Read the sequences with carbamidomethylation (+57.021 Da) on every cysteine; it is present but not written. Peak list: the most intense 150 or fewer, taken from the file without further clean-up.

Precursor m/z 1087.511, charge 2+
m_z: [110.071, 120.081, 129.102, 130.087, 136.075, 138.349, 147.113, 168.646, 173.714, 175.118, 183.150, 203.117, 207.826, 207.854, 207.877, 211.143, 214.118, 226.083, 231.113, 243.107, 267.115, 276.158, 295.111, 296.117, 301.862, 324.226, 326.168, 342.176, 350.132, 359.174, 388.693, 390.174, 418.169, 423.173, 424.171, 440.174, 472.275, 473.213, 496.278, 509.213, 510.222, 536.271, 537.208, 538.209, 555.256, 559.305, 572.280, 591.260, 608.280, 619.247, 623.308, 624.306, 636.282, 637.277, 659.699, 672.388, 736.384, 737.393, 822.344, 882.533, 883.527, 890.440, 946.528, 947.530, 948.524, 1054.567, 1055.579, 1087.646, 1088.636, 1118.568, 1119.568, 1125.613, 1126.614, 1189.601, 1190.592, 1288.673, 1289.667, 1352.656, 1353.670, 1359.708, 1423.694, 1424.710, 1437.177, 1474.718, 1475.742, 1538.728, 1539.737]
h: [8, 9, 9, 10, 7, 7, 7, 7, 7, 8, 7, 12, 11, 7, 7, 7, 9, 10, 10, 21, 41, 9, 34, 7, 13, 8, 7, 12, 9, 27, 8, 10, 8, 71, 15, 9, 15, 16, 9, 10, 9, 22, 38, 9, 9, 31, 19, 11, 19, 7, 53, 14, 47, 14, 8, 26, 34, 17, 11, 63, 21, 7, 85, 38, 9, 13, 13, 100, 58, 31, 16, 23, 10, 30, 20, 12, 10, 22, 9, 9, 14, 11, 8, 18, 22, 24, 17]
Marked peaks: 147.113 = y1, 276.158 = y2, 536.271 = y4, 623.308 = y5, 736.384 = y6, 946.528 = y8, 1118.568 = y10, 1189.601 = y11, 1352.656 = y12, 1423.694 = y13, 1538.728 = y14, 295.111 = b2, 423.173 = b3, 537.208 = b4, 636.282 = b5, 822.344 = b7, 129.102 = y1-H2O, 130.087 = y1-NH3, 472.275 = y4-CH4SO, 559.305 = y5-CH4SO, 672.388 = y6-CH4SO, 1054.567 = y10-CH4SO, 1125.613 = y11-CH4SO, 1288.673 = y12-CH4SO, 1359.708 = y13-CH4SO, 231.113 = b2-CH4SO, 473.213 = b4-CH4SO, 572.280 = b5-CH4SO, 619.247 = b5-NH3, 267.115 = a2, 509.213 = a4, 608.280 = a5, 183.150 = internal PI-CO, 211.143 = internal PI, 214.118 = internal NV, 243.107 = internal QN, 324.226 = internal PIL, 326.168 = internal DPI, 342.176 = internal QNV, 350.132 = internal DAY, 390.174 = internal FQN, 120.081 = imm(F), 136.075 = imm(Y), 296.117 = b2 isotope, 538.209 = b4 isotope, 624.306 = y5 isotope, 737.393 = y6 isotope, 947.530 = y8 isotope, 1055.579 = y10-CH4SO isotope, 1119.568 = y10 isotope, 1126.614 = y11-CH4SO isotope, 1289.667 = y12-CH4SO isotope, 1353.670 = y12 isotope, 1539.737 = y14 isotope
ID: M(ox)FQNVDAYAGDPILSLM(ox)EK 99%
Mods: oxidation on M1 and oxidation on M17
Explained intensity: 66%
Backbone bonds with an ion: 14 of 18
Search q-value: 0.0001
Precursor neutral mass: 2173.007 Da
Residues the ladder does not order: M1-F2, G10-D11, P12-I13, L16-M17

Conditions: Digest: trypsin. Instrument: Q Exactive; fragmentation: HCD.